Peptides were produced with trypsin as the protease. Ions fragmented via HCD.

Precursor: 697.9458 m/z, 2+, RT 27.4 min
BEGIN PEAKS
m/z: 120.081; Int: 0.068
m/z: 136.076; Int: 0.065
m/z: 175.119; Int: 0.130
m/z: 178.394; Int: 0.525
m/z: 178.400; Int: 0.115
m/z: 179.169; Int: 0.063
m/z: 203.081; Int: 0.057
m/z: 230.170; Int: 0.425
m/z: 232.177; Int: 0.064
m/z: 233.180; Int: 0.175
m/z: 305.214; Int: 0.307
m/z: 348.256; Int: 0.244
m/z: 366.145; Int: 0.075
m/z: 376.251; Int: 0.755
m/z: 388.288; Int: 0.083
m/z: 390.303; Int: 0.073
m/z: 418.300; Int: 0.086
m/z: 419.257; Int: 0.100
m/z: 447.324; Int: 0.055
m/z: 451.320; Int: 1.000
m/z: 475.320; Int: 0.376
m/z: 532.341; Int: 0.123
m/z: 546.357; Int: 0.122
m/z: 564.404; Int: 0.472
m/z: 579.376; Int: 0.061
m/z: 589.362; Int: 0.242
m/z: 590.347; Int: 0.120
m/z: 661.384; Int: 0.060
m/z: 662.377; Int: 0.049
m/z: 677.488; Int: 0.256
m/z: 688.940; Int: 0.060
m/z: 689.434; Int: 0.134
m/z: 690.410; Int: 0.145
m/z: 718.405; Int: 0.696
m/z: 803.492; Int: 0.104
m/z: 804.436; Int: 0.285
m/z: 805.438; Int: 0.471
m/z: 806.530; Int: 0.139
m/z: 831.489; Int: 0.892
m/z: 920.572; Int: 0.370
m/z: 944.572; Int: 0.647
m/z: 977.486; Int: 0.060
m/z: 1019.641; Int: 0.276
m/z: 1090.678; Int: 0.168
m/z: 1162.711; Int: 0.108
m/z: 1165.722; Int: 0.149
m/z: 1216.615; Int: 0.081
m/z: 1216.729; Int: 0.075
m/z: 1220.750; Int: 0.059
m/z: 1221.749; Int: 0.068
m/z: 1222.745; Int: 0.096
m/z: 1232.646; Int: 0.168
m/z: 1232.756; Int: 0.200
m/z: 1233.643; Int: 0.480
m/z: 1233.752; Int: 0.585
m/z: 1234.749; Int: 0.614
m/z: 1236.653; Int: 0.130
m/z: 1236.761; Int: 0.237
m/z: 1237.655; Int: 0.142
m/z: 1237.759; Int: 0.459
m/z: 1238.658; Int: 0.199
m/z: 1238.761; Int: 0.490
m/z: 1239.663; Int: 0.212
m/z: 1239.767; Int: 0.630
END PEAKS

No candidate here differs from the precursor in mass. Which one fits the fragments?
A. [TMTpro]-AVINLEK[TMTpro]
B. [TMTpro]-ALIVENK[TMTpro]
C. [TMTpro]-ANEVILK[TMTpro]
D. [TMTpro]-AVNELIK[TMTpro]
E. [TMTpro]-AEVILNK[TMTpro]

(D)
Totals of matched b and y ions: 6 for A, 4 for B, 8 for C, 12 for D and 4 for E.

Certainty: 0.99
Peak labels: 451.320 y1; 831.489 b5; 376.251 b1; 718.405 b4; 944.572 b6; 564.404 y2; 475.320 b2; 920.572 y5; 305.214 cleaved tag; 1019.641 y6; 677.488 y3; 348.256 a1; 589.362 b3; 690.410 a4; 806.530 y4; 689.434 parent-NH3(2+); 803.492 a5; 688.940 parent-H2O(2+); 447.324 a2